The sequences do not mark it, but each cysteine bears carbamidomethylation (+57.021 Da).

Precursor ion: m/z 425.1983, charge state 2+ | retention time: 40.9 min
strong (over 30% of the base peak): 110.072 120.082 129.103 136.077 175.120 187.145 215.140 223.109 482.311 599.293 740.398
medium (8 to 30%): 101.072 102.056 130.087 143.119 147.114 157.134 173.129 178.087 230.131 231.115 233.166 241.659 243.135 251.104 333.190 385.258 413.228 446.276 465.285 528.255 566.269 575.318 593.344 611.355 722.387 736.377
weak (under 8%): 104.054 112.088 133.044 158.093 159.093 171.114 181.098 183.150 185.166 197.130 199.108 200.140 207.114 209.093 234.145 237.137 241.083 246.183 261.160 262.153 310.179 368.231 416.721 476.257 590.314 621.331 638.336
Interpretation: SYADTHR
Probability: 90%
PTMs: none
Mass error: +5.1 ppm
Share of listed intensity explained: 32%
Bond coverage: 4 of 6
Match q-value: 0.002
Measured neutral mass: 848.382 Da
Order not fixed by the main ion series: S1-Y2, T5-H6
Peak assignments:
ion	m/z
imm. H	110.072
imm. R-NH3	112.088
imm. Y	136.077
y1-NH3	158.093
y1	175.120
a2	223.109
b2	251.104
y3	413.228
y4	528.255
y5	599.293

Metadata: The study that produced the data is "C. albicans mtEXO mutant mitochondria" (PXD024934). Source species: Candida albicans. The sample: material: isolated mitochondria; extract: FASP trypsin digest. Peptides were produced with trypsin as the protease. The mass spectrometer used was LTQ Orbitrap Elite, with HCD as the fragmentation method.